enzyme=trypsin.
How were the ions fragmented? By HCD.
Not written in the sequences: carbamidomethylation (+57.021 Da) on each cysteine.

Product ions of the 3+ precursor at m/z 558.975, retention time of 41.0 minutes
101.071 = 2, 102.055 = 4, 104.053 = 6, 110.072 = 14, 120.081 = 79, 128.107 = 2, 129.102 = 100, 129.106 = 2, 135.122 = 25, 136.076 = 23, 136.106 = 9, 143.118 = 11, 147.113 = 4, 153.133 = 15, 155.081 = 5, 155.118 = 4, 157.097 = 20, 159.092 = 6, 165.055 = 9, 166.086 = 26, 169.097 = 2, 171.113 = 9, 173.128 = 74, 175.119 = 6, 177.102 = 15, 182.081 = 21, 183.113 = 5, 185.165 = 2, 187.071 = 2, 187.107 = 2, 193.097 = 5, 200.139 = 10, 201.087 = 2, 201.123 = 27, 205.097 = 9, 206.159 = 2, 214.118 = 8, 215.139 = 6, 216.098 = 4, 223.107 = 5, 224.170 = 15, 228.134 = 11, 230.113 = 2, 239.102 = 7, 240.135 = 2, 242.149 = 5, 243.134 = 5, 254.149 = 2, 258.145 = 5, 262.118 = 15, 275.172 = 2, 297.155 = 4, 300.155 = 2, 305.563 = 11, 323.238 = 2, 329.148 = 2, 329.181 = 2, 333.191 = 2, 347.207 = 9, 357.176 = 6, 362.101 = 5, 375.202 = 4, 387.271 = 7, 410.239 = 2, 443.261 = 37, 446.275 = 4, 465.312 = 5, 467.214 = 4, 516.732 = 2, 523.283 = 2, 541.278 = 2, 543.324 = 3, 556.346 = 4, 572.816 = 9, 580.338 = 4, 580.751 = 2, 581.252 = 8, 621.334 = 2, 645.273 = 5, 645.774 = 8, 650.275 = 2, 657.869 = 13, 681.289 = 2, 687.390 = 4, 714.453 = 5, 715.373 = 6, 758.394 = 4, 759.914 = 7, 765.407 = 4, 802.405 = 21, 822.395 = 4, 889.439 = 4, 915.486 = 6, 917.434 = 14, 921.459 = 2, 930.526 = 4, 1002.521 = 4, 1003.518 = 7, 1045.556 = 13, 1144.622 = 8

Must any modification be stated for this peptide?
Yes, modified as follows: a heavy SILAC label on K11 and a heavy SILAC label on K17.

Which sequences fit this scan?
GVGFGLVDSEK[Label:13C(6)]DAAVAK[Label:13C(6)] (99%)

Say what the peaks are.
  102.055 imm E
  120.081 imm F
  129.102 a2
  135.122 y1-H2O
  136.106 y1-NH3
  153.133 y1
  157.097 b2
  206.159 y2-H2O
  214.118 b3
  224.170 y2
  242.149 int. AAV
  262.118 int. GFG
  323.238 y3
  357.176 int. DAAV
  375.202 int. GFGL
  465.312 y5
  523.283 y10^2
  572.816 y11^2
  580.338 y6
  657.869 y13^2
  714.453 y7
  759.914 y15^2
  930.526 y9
  1045.556 y10
  1144.622 y11

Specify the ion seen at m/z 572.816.
For m/z 572.816, the assignment is y11^2: the last 11 residues (VDSEKDAAVAK), charge 2+.

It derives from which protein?
Calsequestrin-1 (Casq1, O09165), residues 103 to 119.

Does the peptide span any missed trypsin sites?
No site was missed.